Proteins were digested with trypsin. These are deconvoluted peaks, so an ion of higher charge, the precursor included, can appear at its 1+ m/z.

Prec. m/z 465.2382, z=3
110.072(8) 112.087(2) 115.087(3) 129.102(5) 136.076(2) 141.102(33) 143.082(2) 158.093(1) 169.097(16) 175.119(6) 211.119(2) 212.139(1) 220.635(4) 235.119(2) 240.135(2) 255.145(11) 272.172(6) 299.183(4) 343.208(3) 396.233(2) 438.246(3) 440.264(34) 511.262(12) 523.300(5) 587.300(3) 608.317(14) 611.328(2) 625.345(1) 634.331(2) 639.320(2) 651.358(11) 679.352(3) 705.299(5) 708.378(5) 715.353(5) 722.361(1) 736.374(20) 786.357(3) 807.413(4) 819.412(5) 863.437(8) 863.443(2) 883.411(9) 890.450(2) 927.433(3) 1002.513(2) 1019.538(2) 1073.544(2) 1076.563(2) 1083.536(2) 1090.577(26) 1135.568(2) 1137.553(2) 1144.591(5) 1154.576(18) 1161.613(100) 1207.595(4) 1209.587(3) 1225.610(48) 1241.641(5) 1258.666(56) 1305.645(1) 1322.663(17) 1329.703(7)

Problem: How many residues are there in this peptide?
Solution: Residue count: 13.

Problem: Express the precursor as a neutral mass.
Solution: With 1.00728 as the proton mass, (m/z − 1.00728) × 3 = 1392.693 Da.

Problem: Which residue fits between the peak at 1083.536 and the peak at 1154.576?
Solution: Taking the difference yields 71.040, in agreement with alanine (A), residue mass 71.037.

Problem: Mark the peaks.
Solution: y(1) at 175.119, y(2) at 272.172, y(3) at 343.208, y(4) at 440.264, y(4)++ at 220.635, y(5) at 587.300, y(6) at 715.353, y(8) at 927.433, y(9) at 1083.536, y(10) at 1154.576, y(11) at 1225.610, y(12) at 1322.663, b(2) at 169.097, b(3) at 240.135, b(7) at 679.352, b(8) at 807.413, y(1)-NH3 at 158.093, y(2)-NH3 at 255.145, y(5)-CH4SO at 523.300, y(8)-CH4SO at 863.437, y(9)-CH4SO at 1019.538, y(10)-CH4SO at 1090.577, y(10)-NH3 at 1137.553, y(11)-CH4SO at 1161.613, y(11)-H2O at 1207.595, y(12)-CH4SO at 1258.666, y(12)-NH3 at 1305.645, b(9)-CH4SO at 890.450, a(2) at 141.102, a(3) at 212.139, a(7) at 651.358, internal AAR at 299.183, internal PAAR at 396.233, internal PAARPD at 608.317, Imm-R-NH3 at 112.087

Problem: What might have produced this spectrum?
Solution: APAARPDQM[Oxidation]PAPR
Probability correct: 0.99